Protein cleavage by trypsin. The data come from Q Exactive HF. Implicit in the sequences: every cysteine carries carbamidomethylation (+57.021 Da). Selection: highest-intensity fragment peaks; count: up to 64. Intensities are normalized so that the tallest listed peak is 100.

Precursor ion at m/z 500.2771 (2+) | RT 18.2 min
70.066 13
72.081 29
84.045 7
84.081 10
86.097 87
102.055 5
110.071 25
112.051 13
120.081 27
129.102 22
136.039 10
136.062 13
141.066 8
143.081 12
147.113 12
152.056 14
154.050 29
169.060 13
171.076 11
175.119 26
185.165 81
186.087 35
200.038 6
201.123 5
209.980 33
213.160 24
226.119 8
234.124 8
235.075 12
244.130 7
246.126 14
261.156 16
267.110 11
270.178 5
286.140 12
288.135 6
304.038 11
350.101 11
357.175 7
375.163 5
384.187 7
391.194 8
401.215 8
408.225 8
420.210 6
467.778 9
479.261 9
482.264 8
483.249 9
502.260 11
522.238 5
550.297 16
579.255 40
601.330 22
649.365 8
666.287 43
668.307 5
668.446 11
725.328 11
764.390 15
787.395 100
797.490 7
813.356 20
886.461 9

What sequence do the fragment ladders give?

With m/z 500.2771 and charge 2+, the precursor has a neutral mass of 998.540 Da.

For the y series, read from the C-terminus and start from water plus a proton (19.018):
y1 175.119: +156.101 = R
y3 401.215: +226.096 = tentatively E + P, order unknown
y4 502.260: +101.045 = T
y5 601.330: +99.070 = V
y 787.395: +186.065 = tentatively W, or A + D, or E + G, order unknown
y 886.461: +99.066 = V
Whole peptide (MH+) minus the last y ion: 113.09 = L/I

b-ion ladder, read starting at the N-terminus, from a single proton (1.007):
b2 213.160: +212.153 = tentatively L/I + V, order unknown
b3 270.178: +57.018 = G

The complement of y 601.330 lies 129.05 from b 270.178: E

So far the sequence reads LVGEVT(226.096 Da)R, with masses in place of the unread parts. I and L are not distinguished.

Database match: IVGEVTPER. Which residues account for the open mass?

226.096 Da is PE, whose residues add up to 226.095.
Whole peptide: calculated 998.540 Da, measured 998.540.

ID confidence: 0.99
Assigned peaks: 787.395 y7; 86.097 imm L/I; 185.165 a2; 72.081 imm V; 175.119 y1; 213.160 b2; 601.330 y5; 70.066 imm P; 286.140 internal VGE; 502.260 y4; 886.461 y8; 401.215 y3; 84.045 imm E-18; 384.187 y3-17; 357.175 y6-17^2; 270.178 b3; 102.055 imm E
Likely interfering peptide: ANFSGMSER, 2+, precursor 499.72. Ions: 186.087 b2; 391.194 y3; 579.255 y5; 666.287 y6; 813.356 y7